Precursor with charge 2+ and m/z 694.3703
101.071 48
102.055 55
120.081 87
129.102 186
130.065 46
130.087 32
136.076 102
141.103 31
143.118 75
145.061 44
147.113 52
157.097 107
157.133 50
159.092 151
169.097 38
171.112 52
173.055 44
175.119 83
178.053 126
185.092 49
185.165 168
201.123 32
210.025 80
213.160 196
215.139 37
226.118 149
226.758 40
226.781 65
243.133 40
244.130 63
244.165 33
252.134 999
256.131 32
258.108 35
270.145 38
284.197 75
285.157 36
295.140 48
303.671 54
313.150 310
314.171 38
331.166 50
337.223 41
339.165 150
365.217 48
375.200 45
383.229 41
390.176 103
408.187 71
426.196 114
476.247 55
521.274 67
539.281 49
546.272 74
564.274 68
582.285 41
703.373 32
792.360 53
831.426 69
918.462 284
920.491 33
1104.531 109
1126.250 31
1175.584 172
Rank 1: VLAWSQNLTAER
Certainty: confident
Modified residues: none
Precursor mass error: +0.3 ppm
Explained intensity: 26%
Residues whose order the peaks leave open: V1-L2, N7-L8, A10-E11
Matched peaks:
101.071 48 Q immonium
102.055 55 E immonium
120.081 87 ?
129.102 186 ?
130.065 46 ?
130.087 32 ?
136.076 102 ?
141.103 31 ?
143.118 75 ?
145.061 44 ?
147.113 52 ?
157.097 107 ?
157.133 50 ?
159.092 151 W immonium
169.097 38 ?
171.112 52 ?
173.055 44 ?
175.119 83 y1
178.053 126 ?
185.092 49 ?
185.165 168 a2
201.123 32 ?
210.025 80 ?
213.160 196 b2
215.139 37 ?
226.118 149 ?
226.758 40 ?
226.781 65 ?
243.133 40 ?
244.130 63 ?
244.165 33 ?
252.134 999 ?
256.131 32 ?
258.108 35 ?
270.145 38 ?
284.197 75 b3
285.157 36 ?
295.140 48 ?
303.671 54 ?
313.150 310 ?
314.171 38 ?
331.166 50 ?
337.223 41 ?
339.165 150 ?
365.217 48 ?
375.200 45 y3
383.229 41 ?
390.176 103 ?
408.187 71 ?
426.196 114 ?
476.247 55 y4
521.274 67 ?
539.281 49 ?
546.272 74 ?
564.274 68 ?
582.285 41 ?
703.373 32 y6
792.360 53 ?
831.426 69 y7
918.462 284 y8
920.491 33 ?
1104.531 109 y9
1126.250 31 ?
1175.584 172 y10

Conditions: Protease used: trypsin. Spectrometer: Q Exactive.